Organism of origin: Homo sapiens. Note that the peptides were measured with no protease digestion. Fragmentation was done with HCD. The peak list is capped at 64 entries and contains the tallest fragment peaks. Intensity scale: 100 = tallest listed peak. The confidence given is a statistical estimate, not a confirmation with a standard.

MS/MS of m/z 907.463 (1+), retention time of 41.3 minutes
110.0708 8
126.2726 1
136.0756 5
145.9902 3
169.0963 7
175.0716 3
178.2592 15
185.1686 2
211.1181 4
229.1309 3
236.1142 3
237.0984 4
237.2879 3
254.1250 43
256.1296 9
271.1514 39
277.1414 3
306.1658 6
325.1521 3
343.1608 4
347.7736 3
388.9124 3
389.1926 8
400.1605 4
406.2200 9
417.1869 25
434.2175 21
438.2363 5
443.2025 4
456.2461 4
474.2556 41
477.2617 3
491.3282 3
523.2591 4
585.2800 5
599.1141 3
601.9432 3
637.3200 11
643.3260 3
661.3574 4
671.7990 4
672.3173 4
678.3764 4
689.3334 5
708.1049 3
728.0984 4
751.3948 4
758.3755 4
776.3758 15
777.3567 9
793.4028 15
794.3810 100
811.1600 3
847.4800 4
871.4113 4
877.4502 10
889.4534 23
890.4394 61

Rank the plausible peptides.
NRYPASSL
ID confidence: 99%

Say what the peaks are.
306.17 is y(3) | 474.26 is y(5) | 637.32 is y(6) | 271.15 is b(2) | 434.22 is b(3) | 689.33 is b(6) | 776.38 is b(7) | 456.25 is y(5)-H2O | 585.28 is b(5)-NH3 | 406.22 is a(3) | 889.45 is precursor-H2O | 890.44 is precursor-NH3 | 169.10 is int. PA | 175.07 is int. SS | 256.13 is int. PAS | 343.16 is int. PASS | 136.08 is immonium Y